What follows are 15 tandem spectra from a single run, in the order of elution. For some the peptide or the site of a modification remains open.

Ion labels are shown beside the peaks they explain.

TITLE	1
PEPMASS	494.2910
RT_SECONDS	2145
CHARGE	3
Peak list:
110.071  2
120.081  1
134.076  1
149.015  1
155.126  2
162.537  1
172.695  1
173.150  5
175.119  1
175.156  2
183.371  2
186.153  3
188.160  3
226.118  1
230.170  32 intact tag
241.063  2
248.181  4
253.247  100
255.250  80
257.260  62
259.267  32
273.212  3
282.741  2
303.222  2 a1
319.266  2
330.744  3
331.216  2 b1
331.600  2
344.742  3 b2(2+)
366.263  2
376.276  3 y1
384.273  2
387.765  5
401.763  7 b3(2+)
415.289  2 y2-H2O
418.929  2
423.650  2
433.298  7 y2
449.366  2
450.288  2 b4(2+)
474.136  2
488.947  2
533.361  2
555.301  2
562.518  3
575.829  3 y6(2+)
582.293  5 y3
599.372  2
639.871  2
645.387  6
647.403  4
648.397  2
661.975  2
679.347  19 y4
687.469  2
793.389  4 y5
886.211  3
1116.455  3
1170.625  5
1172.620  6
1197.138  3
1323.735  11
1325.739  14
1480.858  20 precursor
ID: [+229.1629]-TK[+229.1629]NPC[+45.9877]GK[+229.1629], 90%
Measured neutral mass: 1479.851 Da

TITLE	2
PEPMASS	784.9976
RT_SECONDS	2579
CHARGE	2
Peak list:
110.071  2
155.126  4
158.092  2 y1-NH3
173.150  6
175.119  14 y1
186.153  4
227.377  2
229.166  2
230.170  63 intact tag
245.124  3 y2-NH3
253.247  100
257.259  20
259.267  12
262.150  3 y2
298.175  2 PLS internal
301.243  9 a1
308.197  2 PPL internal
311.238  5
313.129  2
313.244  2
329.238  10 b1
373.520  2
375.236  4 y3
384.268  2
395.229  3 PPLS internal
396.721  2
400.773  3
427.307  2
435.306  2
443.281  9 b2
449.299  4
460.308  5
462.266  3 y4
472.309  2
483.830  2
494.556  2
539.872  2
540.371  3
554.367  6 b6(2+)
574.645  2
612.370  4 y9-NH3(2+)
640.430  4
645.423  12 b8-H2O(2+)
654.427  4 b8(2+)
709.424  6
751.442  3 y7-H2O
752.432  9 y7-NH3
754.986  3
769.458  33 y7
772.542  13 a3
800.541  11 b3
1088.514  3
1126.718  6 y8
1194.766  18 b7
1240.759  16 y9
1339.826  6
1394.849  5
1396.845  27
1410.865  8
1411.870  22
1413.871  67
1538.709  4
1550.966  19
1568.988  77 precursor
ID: [TMT6plex]-VNK[TMT6plex]PPLSLSR, 99%
Molecular formula: C65[13C]8H127N17[15N]2O18
Precursor error: -0.6 ppm
Intensity explained: 48%
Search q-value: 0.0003
Protein match: 60S ribosomal protein L18 (KIW84_064091, A0A9D5AAL6)
Measured neutral mass: 1567.981 Da
Stretches of unproven order: P4-L6

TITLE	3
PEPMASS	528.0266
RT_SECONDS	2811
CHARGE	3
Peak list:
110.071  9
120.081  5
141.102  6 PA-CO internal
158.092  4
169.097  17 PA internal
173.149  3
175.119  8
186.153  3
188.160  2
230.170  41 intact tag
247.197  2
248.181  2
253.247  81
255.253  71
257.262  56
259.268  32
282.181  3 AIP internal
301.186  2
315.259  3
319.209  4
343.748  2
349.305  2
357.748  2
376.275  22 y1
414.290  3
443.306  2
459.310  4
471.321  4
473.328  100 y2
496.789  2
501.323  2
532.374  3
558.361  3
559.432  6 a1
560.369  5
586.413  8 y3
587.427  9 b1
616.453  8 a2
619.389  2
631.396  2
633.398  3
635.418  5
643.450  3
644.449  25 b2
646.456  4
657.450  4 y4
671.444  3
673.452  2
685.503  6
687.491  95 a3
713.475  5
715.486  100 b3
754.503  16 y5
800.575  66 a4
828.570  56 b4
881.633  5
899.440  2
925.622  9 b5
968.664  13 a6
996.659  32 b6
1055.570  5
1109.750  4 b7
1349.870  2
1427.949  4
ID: [TMT6plex]-K[TMT6plex]GAIPALPK[TMT6plex], 99%
Molecular formula: C66[13C]12H135N14[15N]3O16
Precursor error: -0.4 ppm
Intensity explained: 63%
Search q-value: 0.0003
Protein match: fructokinase (KIW84_057973, A0A9D4X4P7)
Measured neutral mass: 1581.058 Da
Stretches of unproven order: none

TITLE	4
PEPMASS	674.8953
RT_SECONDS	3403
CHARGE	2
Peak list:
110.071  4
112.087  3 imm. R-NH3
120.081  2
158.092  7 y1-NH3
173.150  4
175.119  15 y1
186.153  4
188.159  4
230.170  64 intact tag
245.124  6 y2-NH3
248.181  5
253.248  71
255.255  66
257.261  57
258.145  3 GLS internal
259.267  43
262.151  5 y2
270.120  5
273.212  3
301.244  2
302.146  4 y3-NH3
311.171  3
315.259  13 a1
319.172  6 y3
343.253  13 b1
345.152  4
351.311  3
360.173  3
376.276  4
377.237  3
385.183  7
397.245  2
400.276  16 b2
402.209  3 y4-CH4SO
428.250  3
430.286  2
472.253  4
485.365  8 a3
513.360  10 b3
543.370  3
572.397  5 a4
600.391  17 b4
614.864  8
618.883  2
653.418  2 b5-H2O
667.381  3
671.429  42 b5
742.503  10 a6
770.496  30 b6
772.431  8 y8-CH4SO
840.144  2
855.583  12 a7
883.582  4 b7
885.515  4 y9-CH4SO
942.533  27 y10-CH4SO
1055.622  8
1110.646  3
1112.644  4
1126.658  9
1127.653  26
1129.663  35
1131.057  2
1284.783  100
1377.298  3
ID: [TMT6plex]-LGLSAVIM[Oxidation]GSR, 99%
Molecular formula: C55[13C]4H106N15[15N]O17S
Precursor error: +1.0 ppm
Intensity explained: 39%
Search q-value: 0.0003
Measured neutral mass: 1347.776 Da
Stretches of unproven order: none

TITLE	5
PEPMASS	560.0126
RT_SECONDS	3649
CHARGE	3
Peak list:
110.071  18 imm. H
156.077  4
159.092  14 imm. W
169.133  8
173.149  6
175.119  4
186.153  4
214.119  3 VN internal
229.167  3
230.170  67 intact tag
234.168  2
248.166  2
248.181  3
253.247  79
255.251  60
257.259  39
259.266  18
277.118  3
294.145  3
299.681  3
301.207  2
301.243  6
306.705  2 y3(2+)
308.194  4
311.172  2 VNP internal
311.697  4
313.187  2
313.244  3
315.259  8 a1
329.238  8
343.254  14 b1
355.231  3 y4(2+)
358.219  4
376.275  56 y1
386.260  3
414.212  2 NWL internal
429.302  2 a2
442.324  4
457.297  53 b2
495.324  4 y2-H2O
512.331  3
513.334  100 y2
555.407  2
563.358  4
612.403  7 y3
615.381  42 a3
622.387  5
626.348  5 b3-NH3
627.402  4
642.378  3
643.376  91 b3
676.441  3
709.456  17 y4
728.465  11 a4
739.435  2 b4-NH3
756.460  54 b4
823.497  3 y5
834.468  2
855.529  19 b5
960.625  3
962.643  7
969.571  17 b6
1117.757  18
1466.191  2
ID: [TMT6plex]-INWLVNPVHK[TMT6plex], 99%
Molecular formula: C74[13C]8H130N18[15N]2O17
Precursor error: +1.7 ppm
Intensity explained: 65%
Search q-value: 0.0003
Protein match: Ribosomal protein L15 (KIW84_053305, A0A9D4WQ37)
Measured neutral mass: 1677.016 Da
Stretches of unproven order: none

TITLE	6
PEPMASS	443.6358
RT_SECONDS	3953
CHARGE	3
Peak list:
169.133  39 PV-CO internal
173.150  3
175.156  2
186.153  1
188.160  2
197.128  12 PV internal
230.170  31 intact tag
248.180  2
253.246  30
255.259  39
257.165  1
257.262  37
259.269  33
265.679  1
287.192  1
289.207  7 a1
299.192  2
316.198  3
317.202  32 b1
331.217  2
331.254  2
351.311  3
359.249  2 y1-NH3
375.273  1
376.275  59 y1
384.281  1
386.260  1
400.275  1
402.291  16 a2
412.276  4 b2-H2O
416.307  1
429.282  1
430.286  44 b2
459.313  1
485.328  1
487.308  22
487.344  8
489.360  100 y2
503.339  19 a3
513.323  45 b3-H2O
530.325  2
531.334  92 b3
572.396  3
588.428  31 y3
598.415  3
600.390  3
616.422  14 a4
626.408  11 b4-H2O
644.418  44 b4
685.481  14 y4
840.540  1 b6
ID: [TMT6plex]-SITLPVLK[TMT6plex], 60%; or [TMT6plex]-STILPVLK[TMT6plex], 15%
The order of two neighbouring residues is in doubt.
Measured neutral mass: 1327.886 Da

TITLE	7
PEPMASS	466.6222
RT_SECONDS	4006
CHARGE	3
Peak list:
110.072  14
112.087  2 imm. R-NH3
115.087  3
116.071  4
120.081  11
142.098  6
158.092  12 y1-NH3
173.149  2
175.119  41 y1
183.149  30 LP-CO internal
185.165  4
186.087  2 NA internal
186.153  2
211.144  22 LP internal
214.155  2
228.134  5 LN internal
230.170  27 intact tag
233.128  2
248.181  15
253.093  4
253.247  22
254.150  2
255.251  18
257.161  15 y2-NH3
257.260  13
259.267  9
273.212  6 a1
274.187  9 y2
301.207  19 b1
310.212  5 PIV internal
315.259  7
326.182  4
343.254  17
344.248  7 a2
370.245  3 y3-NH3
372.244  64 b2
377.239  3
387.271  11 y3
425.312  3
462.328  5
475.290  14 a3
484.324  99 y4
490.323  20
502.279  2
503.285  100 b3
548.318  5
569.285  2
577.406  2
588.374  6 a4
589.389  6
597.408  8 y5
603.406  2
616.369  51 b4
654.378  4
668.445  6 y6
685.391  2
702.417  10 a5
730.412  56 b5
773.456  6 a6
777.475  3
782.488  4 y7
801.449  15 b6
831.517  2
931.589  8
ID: [TMT6plex]-AAMLNALPIVR, 99%
Molecular formula: C60[13C]4H113N16[15N]O15S
Precursor error: +1.5 ppm
Intensity explained: 74%
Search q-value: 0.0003
Protein match: CBS domain-containing protein (KIW84_058323, A0A9D4X4N2)
Measured neutral mass: 1396.845 Da
Stretches of unproven order: none

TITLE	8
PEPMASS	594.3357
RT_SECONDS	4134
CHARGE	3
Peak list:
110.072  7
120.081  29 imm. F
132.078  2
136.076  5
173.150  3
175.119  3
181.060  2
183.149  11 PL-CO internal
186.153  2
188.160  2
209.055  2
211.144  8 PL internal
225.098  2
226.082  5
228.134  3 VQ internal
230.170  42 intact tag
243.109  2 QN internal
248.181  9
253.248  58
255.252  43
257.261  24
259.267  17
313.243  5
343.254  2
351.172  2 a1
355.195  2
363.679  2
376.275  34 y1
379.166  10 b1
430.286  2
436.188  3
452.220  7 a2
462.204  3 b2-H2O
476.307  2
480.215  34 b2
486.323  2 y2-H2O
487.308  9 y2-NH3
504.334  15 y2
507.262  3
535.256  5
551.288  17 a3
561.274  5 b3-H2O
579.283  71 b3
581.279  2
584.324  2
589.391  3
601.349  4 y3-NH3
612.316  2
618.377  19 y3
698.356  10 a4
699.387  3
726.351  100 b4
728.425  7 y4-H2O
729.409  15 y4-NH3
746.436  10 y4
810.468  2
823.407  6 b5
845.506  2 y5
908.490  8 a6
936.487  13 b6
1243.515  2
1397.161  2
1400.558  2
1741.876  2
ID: [+229.1629]-C[+45.9877]TVFPLVQNQK[+229.1629], 90%
Protein match: glycine--tRNA ligase (KIW84_036266, A0A9D4Y4F8)
Measured neutral mass: 1779.985 Da

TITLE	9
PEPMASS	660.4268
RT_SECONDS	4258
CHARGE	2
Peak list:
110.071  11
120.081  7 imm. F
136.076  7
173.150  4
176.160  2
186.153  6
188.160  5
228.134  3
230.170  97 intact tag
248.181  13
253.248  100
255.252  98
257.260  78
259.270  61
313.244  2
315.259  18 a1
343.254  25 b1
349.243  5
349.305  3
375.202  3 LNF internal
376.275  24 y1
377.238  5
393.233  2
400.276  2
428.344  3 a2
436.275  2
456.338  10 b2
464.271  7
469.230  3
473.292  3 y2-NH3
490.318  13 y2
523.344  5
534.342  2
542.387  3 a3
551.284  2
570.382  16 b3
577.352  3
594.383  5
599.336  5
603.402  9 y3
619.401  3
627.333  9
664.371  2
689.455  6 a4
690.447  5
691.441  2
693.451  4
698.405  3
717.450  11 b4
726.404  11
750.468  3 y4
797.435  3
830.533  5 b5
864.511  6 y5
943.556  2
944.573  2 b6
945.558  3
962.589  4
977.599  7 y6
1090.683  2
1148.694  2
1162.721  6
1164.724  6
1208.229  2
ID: [TMT6plex]-LLNFLNK[TMT6plex], 99%
Molecular formula: C57[13C]8H108N12[15N]2O14
Precursor error: +0.9 ppm
Intensity explained: 35%
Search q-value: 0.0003
Protein match: NAD(P)H-dependent D-xylose reductase (XR) (KIW84_022454, A0A9D4YCJ8)
Measured neutral mass: 1318.839 Da
Stretches of unproven order: none
Likely also present: [TMT6plex]-FSYVAFK[TMT6plex], 2+, precursor 660.39. Ions: 464.271 -> b2, 523.344 -> y2, 594.383 -> y3, 627.333 -> b3, 693.451 -> y4, 726.404 -> b4, 797.435 -> b5

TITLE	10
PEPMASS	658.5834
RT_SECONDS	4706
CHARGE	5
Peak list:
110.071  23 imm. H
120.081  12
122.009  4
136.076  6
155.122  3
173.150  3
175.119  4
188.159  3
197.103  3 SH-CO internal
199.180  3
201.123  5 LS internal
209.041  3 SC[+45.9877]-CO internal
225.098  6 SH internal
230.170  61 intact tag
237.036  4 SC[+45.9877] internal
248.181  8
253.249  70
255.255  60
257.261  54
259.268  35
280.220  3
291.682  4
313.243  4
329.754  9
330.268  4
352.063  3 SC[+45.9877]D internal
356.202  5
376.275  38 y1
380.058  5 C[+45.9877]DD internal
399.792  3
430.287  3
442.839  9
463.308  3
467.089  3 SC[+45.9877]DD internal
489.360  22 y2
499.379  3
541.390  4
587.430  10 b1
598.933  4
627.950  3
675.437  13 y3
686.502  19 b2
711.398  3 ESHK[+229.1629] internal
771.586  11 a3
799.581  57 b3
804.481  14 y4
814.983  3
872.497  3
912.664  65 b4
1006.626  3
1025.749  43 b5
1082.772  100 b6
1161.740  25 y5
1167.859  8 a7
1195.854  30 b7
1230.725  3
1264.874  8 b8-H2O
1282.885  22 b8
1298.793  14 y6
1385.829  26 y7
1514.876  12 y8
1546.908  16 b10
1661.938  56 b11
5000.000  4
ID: [+229.1629]-K[+229.1629]VLLLGLSC[+45.9877]DDLESHK[+229.1629]EWIK[+229.1629], 90%
Protein match: thioredoxin-dependent peroxiredoxin (KIW84_072235, A0A9D4ZWX1)
Measured neutral mass: 3287.881 Da

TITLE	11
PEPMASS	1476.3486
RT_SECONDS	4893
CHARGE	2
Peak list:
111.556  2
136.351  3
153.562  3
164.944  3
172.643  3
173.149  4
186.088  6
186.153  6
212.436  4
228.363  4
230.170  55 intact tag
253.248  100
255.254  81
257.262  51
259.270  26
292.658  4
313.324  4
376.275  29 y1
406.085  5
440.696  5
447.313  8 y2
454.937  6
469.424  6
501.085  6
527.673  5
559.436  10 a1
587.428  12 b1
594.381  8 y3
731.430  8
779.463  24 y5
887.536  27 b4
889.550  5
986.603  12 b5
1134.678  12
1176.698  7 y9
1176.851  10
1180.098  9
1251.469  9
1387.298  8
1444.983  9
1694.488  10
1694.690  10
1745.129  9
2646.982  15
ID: [TMT6plex]-K[TMT6plex]GENVFVSAASGAVGQLVGQFAK[TMT6plex], 90%
Molecular formula: C125[13C]12H222N31[15N]3O37
Precursor error: -0.8 ppm
Intensity explained: 30%
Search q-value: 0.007
Measured neutral mass: 2950.683 Da
Stretches of unproven order: G2-N4, F6-V14, G15-V18, G19-Q20

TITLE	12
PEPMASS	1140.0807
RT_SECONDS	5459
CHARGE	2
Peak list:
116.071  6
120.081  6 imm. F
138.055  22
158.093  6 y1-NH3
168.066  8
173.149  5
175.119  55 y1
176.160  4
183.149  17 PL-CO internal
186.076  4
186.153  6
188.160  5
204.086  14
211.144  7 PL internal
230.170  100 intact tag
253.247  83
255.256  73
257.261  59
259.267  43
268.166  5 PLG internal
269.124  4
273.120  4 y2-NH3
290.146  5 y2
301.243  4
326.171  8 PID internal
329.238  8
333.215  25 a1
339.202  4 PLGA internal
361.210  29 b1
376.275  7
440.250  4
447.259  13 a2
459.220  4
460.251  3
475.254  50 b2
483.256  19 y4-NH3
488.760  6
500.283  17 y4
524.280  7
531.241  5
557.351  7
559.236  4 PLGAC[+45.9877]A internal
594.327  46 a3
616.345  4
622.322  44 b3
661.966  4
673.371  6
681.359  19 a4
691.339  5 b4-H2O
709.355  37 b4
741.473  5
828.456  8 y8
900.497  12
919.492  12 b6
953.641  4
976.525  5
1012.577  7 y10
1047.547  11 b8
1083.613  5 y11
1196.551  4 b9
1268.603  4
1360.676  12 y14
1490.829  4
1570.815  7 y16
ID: [+229.1629]-MNFSPLGAC[+45.9877]ALAGTGLPIDR, 90%
Protein match: argininosuccinate lyase (KIW84_051596, A0A9D5AG87)
Measured neutral mass: 2278.147 Da

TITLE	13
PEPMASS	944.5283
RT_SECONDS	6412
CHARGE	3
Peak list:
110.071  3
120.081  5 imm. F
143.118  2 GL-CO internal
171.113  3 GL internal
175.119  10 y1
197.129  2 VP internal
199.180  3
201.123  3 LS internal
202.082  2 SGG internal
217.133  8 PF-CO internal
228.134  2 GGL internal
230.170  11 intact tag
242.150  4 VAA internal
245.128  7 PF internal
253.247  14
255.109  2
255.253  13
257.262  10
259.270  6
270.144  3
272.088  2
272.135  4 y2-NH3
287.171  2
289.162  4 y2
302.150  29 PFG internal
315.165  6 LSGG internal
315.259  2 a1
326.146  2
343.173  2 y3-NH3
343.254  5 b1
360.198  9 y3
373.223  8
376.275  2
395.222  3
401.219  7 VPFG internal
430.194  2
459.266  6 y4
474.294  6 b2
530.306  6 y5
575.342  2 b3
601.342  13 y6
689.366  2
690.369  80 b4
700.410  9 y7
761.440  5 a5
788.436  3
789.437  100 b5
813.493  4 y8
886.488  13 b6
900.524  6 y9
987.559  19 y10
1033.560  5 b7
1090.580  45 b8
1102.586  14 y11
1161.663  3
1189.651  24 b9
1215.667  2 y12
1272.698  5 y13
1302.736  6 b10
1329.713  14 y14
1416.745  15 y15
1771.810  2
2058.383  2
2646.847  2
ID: [TMT6plex]-LMTDVPFGVLLSGGLDSSLVAAVANR, 99%
Molecular formula: C123[13C]4H212N31[15N]O38S
Precursor error: +5.8 ppm
Intensity explained: 86%
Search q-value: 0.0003
Protein match: Asparagine synthetase [glutamine-hydrolyzing] (KIW84_052709, A0A9D5ACB3)
Measured neutral mass: 2830.563 Da
Stretches of unproven order: none

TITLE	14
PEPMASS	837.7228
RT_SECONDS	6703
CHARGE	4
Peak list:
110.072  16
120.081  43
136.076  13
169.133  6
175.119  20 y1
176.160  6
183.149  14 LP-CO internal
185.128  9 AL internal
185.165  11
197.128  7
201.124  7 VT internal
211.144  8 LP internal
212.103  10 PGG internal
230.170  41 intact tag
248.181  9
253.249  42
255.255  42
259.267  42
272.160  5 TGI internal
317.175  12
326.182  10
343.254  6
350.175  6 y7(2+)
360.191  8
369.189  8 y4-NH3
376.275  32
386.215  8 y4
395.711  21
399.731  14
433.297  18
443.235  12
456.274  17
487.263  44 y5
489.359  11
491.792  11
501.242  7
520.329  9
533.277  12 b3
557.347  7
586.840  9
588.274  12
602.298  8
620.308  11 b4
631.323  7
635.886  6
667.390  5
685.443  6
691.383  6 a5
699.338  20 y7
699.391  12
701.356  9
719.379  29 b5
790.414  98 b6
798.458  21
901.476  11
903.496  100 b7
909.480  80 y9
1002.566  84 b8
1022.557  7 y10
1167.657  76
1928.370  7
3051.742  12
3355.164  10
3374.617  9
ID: [TMT6plex]-TSDSVALVIGVTGIVGNSLAEILPLPDTPGGR, 90%
Molecular formula: C145[13C]4H252N37[15N]O48
Precursor error: +2.1 ppm
Intensity explained: 49%
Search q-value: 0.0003
Protein match: Mitochondrial peripheral inner membrane protein (KIW84_051391, A0A9D4WPD0)
Measured neutral mass: 3346.862 Da
Stretches of unproven order: T1-D3, I9-I22, P24-L25, P26-D27, P29-G31

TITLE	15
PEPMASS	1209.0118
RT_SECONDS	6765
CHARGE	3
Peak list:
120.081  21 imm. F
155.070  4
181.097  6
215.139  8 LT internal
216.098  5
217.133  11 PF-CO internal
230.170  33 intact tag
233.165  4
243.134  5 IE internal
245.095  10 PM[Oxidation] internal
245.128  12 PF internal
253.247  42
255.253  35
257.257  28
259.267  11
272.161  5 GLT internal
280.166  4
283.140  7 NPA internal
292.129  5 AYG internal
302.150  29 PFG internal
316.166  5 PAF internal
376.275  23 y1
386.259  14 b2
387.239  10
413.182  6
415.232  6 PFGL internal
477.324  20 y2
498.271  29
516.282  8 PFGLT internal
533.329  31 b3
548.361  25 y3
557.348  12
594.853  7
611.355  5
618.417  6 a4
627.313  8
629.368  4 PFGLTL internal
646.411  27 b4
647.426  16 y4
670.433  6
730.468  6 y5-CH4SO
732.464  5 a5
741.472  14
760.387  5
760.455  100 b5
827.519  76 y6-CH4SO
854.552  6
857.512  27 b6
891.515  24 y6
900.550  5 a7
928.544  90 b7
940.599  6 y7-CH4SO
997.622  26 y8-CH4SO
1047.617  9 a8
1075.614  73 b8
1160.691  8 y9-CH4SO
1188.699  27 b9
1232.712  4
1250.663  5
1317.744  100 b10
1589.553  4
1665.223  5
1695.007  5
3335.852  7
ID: [TMT6plex]-GVFINPAFIEPFGLTLIEAAAYGLPM[Oxidation]VATK[TMT6plex], 90%
Molecular formula: C167[13C]8H272N34[15N]2O44S
Precursor error: +1.5 ppm
Intensity explained: 77%
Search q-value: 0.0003
Protein match: Sucrose-phosphate synthase (KIW84_041248, A0A9D4X7K4)
Measured neutral mass: 3624.014 Da
Stretches of unproven order: G1-V2, P11-L24, P25-M26

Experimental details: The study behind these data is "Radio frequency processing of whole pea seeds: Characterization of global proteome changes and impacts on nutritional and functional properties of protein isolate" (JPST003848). The sample under study is from Lathyrus oleraceus subsp. oleraceus. Recorded for this sample: material: seed protein isolate. The proteins were cleaved with trypsin. Instrument = Q Exactive.